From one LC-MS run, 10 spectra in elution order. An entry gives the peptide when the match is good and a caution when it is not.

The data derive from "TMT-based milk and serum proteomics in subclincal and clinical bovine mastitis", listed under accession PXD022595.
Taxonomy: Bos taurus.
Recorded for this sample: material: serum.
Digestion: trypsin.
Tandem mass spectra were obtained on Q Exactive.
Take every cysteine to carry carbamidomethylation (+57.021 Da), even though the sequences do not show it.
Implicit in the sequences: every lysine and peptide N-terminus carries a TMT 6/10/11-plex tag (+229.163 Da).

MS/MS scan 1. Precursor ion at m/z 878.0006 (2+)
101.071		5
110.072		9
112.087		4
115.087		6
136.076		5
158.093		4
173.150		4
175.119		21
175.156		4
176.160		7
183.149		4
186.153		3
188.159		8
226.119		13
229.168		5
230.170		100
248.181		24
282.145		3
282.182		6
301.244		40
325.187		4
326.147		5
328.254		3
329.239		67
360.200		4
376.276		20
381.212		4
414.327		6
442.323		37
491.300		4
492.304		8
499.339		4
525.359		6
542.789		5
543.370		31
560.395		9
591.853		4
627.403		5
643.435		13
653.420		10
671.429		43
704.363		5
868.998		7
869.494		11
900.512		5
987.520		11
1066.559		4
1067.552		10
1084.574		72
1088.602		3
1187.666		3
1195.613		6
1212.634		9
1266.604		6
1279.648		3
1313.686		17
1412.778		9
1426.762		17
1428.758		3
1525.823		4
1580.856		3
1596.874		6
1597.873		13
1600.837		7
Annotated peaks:
y_1 +R: 175.119
y_3 +GQ: 360.200
y_7: 704.363
y_10 +PSV: 987.520
y_11 +P: 1084.574
y_11(2+): 542.789
y_12 +Q: 1212.634
y_13 +T: 1313.686
y_14 +L: 1426.762
b_1 +V: 329.239
b_2 +L: 442.323
b_3 +T: 543.370
b_4 +Q: 671.429
y_1-NH3: 158.093
y_11-H2O: 1066.559
y_11-NH3: 1067.552
y_12-NH3: 1195.613
b_3-H2O: 525.359
b_4-H2O: 653.420
a_1: 301.244
a_2: 414.327
a_4: 643.435
precursor-H2O(2+): 868.998
precursor-NH3(2+): 869.494
internal QP: 226.119
internal PPS: 282.145
internal PPSV: 381.212
imm Q: 101.071
imm R-NH3: 112.087
whole tag: 230.170
Potential peptides:
- VLTQPPSVSGSLGQR	0.99
Theoretical neutral mass: 1753.9889 Da | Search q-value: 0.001

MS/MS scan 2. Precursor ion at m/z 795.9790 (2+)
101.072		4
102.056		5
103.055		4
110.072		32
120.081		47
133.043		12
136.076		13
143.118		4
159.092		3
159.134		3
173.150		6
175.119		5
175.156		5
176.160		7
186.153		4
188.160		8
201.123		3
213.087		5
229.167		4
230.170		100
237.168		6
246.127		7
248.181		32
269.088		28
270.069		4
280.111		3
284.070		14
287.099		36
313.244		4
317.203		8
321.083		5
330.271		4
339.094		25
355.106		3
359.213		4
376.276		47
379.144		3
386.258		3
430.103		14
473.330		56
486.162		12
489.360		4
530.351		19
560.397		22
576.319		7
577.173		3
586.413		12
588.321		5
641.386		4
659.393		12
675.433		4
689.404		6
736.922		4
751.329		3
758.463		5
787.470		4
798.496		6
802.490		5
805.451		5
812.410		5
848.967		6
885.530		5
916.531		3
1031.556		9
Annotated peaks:
y_1 +K: 376.276
y_2 +I: 489.360
y_3 +A: 560.397
b_1 +S: 317.203
b_4 +TGT: 576.319
b_5 +L: 689.404
b_6 +L: 802.490
b_7 +N: 916.531
b_8 +N(deam): 1031.556
y_6-NH3: 885.530
precursor-NH3(2+): 787.470
whole tag: 230.170
Potential peptides:
- STGTLLNN(deam)AIK	0.99
Theoretical neutral mass: 1589.9394 Da | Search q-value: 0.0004 | From protein: Alpha-2-macroglobulin (A2M, Q7SIH1)

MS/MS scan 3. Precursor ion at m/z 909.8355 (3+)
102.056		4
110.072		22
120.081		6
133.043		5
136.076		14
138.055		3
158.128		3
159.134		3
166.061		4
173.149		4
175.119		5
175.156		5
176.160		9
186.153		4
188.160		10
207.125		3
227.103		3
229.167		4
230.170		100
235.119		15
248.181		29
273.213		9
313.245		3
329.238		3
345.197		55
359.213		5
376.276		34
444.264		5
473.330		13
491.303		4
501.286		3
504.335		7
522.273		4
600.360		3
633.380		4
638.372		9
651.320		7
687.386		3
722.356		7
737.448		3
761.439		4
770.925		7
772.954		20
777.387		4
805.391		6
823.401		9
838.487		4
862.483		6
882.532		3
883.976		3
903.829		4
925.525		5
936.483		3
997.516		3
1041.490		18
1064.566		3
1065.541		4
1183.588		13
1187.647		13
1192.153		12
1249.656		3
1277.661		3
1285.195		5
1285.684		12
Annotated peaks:
y_1 +K: 376.276
y_2 +Q: 504.335
y_3 +E: 633.380
y_4 +Q: 761.439
y_5 +T: 862.483
y_8 +PEV: 1187.647
y_9(2+) +K: 772.954
y_14(2+): 1064.566
y_17(2+) +VGV: 1192.153
b_1 +N(deam): 345.197
b_2 +V: 444.264
b_3 +G: 501.286
b_4 +V: 600.360
b_5 +S: 687.386
b_7 +FY: 997.516
b_9 +AD: 1183.588
b_10(2+) +K: 770.925
b_12(2+) +PE: 883.976
precursor-H2O(3+): 903.829
imm E: 102.056
imm F: 120.081
imm Y: 136.076
whole tag: 230.170
Potential peptides:
- N(deam)VGVSFYADKPEVTQEQK	0.99
Theoretical neutral mass: 2726.4735 Da | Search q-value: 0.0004

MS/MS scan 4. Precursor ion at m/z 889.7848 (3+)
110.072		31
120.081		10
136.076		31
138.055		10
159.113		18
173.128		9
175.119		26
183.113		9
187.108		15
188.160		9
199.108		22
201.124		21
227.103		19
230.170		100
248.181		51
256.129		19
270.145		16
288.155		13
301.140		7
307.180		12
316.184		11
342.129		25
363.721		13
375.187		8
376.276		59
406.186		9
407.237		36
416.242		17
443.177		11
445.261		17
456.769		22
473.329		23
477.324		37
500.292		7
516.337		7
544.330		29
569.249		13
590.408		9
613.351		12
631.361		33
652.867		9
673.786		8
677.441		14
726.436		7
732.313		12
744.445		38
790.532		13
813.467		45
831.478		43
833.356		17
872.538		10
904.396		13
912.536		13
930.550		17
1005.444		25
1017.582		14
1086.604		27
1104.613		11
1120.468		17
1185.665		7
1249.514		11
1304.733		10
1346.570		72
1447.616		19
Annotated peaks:
y_1 +R: 175.119
y_3 +CA: 406.186
y_4 +Y: 569.249
y_5 +Y: 732.313
y_6 +T: 833.356
y_7 +A: 904.396
b_2 +SQ: 445.261
b_3 +V: 544.330
b_4 +S: 631.361
b_5 +L: 744.445
b_6 +S: 831.478
b_4-H2O: 613.351
b_5-H2O: 726.436
b_6-H2O: 813.467
a_3: 516.337
internal SLS-H2O: 270.145
internal SLS: 288.155
internal PED: 342.129
internal SLSS: 375.187
internal TPED: 443.177
imm Y: 136.076
whole tag: 230.170
Potential peptides:
- SQVSLSLSSLTPEDSATYYCAR with an M+3 precursor	0.90
Theoretical neutral mass: 2663.2952 Da | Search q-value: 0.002

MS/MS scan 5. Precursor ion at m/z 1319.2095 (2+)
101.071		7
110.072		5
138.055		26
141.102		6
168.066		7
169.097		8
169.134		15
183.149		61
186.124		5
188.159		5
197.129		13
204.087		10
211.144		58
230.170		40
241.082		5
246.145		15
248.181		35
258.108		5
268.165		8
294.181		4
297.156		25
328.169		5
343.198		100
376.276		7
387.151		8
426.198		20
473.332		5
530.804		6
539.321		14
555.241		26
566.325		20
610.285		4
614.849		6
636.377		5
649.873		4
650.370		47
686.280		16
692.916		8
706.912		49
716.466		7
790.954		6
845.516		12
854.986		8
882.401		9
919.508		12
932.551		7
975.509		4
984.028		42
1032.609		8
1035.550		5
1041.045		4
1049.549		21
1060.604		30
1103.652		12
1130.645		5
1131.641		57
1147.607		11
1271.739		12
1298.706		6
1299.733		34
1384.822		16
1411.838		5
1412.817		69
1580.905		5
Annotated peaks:
y_3 +LGG: 246.145
y_4 +P: 343.198
y_6 +PV: 539.321
b_2 +EK: 716.466
b_3 +E: 845.516
b_4 +S: 932.551
b_5 +Q: 1060.604
b_6 +A: 1131.641
b_8 +PA: 1299.733
b_9 +L: 1412.817
b_11 +PA: 1580.905
b_11(2+): 790.954
b_12(2+) +Q: 854.986
b_13(2+) +E: 919.508
b_14(2+) +E: 984.028
b_15(2+) +M: 1049.549
b_17(2+) +PV: 1147.607
b_14-NH3(2+): 975.509
a_5: 1032.609
a_6: 1103.652
a_8: 1271.739
a_9: 1384.822
internal AP-CO: 141.102
internal AP: 169.097
internal PV-CO: 169.134
internal LP-CO: 183.149
internal PV: 197.129
internal LP: 211.144
internal QE: 258.108
internal PLG: 268.165
internal PVP: 294.181
internal QAP: 297.156
internal MPV: 328.169
internal QEE: 387.151
internal PAQE: 426.198
internal PAQEE: 555.241
internal PAQEEM: 686.280
imm Q: 101.071
whole tag: 230.170
Potential peptides:
- EKESQAPALPAQEEMPVPLGG with an M+1 precursor	0.99
Theoretical neutral mass: 2635.3933 Da | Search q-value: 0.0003 | From protein: Apolipoprotein A-IV (APOA4, Q32PJ2)

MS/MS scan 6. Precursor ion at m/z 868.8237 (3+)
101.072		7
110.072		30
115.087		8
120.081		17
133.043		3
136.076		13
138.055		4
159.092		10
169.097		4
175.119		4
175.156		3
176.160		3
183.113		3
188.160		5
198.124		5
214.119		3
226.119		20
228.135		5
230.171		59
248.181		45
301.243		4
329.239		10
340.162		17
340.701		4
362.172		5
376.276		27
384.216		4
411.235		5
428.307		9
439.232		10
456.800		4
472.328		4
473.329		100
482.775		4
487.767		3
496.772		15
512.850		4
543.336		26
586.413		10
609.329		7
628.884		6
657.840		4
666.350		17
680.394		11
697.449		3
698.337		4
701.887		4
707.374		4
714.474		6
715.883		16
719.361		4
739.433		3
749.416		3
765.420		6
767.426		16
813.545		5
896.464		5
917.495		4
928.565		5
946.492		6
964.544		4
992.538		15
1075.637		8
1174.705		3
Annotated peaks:
y_1 +K: 376.276
y_2 +P: 473.329
y_3 +I: 586.413
y_4 +Q: 714.474
y_5 +V: 813.545
y_6 +D: 928.565
y_7 +F: 1075.637
y_8 +V: 1174.705
b_1 +V: 329.239
b_2 +V: 428.307
b_3 +N(deam): 543.336
b_4 +H: 680.394
b_4(2+): 340.701
b_5 +S: 767.426
b_5(2+): 384.216
b_7 +PQ: 992.538
b_7(2+): 496.772
b_9(2+) +PQ: 609.329
b_10(2+) +N: 666.350
b_11(2+) +V: 715.883
b_12(2+) +V: 765.420
b_14(2+) +FD: 896.464
y_4-NH3: 697.449
b_5-H2O: 749.416
b_7-H2O(2+): 487.767
b_10-NH3(2+): 657.840
b_11-NH3(2+): 707.374
a_1: 301.243
a_5: 739.433
a_7: 964.544
internal PQ-CO: 198.124
internal NV: 214.119
internal PQ: 226.119
internal VQ: 228.135
internal PQN: 340.162
internal VFD: 362.172
internal PQNV: 439.232
imm Q: 101.072
imm H: 110.072
imm F: 120.081
whole tag: 230.171
Potential peptides:
- VVN(deam)HSPQPQNVVFDVQIPK	0.99
Theoretical neutral mass: 2603.4477 Da | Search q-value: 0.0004 | From protein: Inter-alpha-trypsin inhibitor heavy chain 2 (ITIH2, A0AAA9RW75)

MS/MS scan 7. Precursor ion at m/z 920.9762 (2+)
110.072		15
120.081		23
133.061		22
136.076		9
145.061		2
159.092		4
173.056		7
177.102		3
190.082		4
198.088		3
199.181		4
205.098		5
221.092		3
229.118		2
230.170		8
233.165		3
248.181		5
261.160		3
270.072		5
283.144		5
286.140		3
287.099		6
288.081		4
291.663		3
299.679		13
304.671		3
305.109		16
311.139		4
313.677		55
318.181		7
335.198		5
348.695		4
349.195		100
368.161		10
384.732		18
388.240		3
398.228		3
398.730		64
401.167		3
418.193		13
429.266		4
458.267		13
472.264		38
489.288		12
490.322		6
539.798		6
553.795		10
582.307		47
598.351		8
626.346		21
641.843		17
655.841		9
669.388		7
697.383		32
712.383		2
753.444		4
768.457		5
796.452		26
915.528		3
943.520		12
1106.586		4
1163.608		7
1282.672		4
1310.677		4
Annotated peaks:
y_1 +N: 133.061
y_2 +G: 190.082
y_3 +N(deam): 305.109
y_4 +L: 418.193
b_2 +GT: 388.240
b_3 +T: 489.288
b_4 +H: 626.346
b_5 +A: 697.383
b_6 +V: 796.452
b_7 +F: 943.520
b_7(2+): 472.264
b_8 +Y: 1106.586
b_8(2+): 553.795
b_9 +G: 1163.608
b_9(2+): 582.307
b_10 +F: 1310.677
b_10(2+): 655.841
b_11(2+) +L: 712.383
y_2-NH3: 173.056
y_3-H2O: 287.099
y_3-NH3: 288.081
y_4-NH3: 401.167
a_4: 598.351
a_5: 669.388
a_6: 768.457
a_7: 915.528
a_10: 1282.672
internal GF-CO: 177.102
internal GF: 205.098
internal YG: 221.092
internal LN(deam): 229.118
internal FL-CO: 233.165
internal FL: 261.160
internal FY-CO: 283.144
internal LN(deam)G: 286.140
internal FY: 311.139
internal AVF: 318.181
internal FYG: 368.161
imm H: 110.072
imm F: 120.081
imm Y: 136.076
whole tag: 230.170
Potential peptides:
- GTTHAVFYGFLLN(deam)GN	0.98
Theoretical neutral mass: 1839.9358 Da | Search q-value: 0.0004

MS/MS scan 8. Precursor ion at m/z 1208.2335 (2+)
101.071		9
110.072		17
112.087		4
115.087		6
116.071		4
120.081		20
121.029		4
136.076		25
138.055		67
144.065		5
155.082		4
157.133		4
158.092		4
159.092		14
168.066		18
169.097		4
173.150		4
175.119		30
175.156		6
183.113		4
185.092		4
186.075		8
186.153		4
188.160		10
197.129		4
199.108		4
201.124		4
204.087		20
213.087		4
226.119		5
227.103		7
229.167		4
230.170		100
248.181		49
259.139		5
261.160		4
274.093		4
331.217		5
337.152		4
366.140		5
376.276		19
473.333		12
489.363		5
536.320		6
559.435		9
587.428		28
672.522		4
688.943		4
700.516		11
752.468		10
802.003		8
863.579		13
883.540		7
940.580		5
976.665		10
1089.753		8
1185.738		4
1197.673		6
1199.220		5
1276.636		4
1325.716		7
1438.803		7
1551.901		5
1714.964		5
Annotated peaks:
y_1 +R: 175.119
y_4 +FLT: 536.320
y_10: 1197.673
y_11 +Q: 1325.716
y_12 +I: 1438.803
y_13 +L: 1551.901
y_14 +Y: 1714.964
b_1 +K: 587.428
b_2 +L: 700.516
b_3 +Y: 863.579
b_4 +L: 976.665
b_5 +I: 1089.753
b_9(2+): 752.468
b_10(2+) +V: 802.003
b_11(2+) +Y: 883.540
y_1-NH3: 158.092
y_2-NH3: 259.139
a_1: 559.435
a_2: 672.522
precursor-NH3(2+): 1199.220
imm Q: 101.071
imm R-NH3: 112.087
imm F: 120.081
imm Y: 136.076
whole tag: 230.170
Potential peptides:
- KLYLIQGTQVYIFLTR with an M+1 precursor	0.99
Theoretical neutral mass: 2413.4503 Da | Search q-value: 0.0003 | From protein: Hemopexin (HPX, Q3SZV7)

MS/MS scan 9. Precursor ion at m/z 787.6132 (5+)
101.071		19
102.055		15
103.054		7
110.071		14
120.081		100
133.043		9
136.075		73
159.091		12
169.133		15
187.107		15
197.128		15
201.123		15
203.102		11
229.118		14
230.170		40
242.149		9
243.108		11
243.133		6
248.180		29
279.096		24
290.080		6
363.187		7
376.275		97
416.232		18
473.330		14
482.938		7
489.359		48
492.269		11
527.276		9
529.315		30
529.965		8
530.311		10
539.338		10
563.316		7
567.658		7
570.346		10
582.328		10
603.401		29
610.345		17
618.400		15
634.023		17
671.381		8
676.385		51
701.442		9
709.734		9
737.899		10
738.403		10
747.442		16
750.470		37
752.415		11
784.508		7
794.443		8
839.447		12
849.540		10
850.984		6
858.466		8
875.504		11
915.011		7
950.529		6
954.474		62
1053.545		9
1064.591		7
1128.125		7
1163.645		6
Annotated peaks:
y_1 +K: 376.275
y_2 +L: 489.359
y_3 +N: 603.401
y_4 +F: 750.470
y_5 +V: 849.540
b_2 +AD: 416.232
b_3 +L: 529.315
b_4 +F: 676.385
b_5 +Y: 839.447
b_6 +D: 954.474
b_7 +V: 1053.545
internal VT: 201.123
internal DL: 229.118
internal LE: 243.133
internal YD: 279.096
internal CE: 290.080
internal PKD: 570.346
imm E: 102.055
imm F: 120.081
imm C(cam): 133.043
imm Y: 136.075
whole tag: 230.170
Potential peptides:
- ADLFYDVEASDLETPKDIVTNCEVFNLK with an M+1 precursor	0.45
- ADLFYDVEASDLETPKDIVTN(deam)CEVFNLK	0.45
A deamidated peptide is hard to tell from a heavier isotope of the unmodified one.

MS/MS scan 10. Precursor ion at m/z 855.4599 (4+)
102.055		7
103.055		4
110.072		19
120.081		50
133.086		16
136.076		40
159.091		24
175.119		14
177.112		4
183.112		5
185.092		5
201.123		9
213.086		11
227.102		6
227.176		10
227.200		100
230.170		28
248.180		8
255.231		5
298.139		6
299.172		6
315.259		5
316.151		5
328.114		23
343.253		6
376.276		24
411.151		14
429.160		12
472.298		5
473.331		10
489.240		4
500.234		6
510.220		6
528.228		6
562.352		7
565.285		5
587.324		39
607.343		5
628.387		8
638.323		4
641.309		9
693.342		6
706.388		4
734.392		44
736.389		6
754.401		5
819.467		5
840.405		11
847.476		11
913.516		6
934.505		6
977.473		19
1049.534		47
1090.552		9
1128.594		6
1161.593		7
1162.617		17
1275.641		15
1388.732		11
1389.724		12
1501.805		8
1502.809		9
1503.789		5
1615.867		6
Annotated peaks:
y_1 +R: 175.119
y_4 +GFW: 565.285
y_5 +Q: 693.342
y_7 +HF: 977.473
y_7(2+): 489.240
y_8 +I: 1090.552
y_9 +A: 1161.593
y_10 +N: 1275.641
y_10(2+): 638.323
y_11 +L: 1388.732
y_12 +L: 1501.805
b_1 +I: 343.253
b_2 +E: 472.298
b_3 +D: 587.324
b_4 +F: 734.392
b_5 +L: 847.476
b_6 +S: 934.505
b_7 +D: 1049.534
b_8 +L: 1162.617
a_1: 315.259
internal LS-H2O: 183.112
internal PD-CO: 185.092
internal LS: 201.123
internal PD: 213.086
internal LL: 227.176
internal LSD-H2O: 298.139
internal LNA: 299.172
internal LSD: 316.151
internal PDD: 328.114
internal PDDT: 429.160
internal PDDTV: 528.228
internal PDDTVL: 641.309
imm E: 102.055
imm H: 110.072
imm F: 120.081
imm W: 159.091
whole tag: 230.170
y_11 isotope: 1389.724
y_12 isotope: 1502.809
Potential peptides:
- IEDFLSDLPDDTVLLLLNAIHFQGFWR with an M+2 precursor	0.99
Theoretical neutral mass: 3415.8019 Da | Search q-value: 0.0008 | From protein: Alpha-2-antiplasmin (SERPINF2, P28800)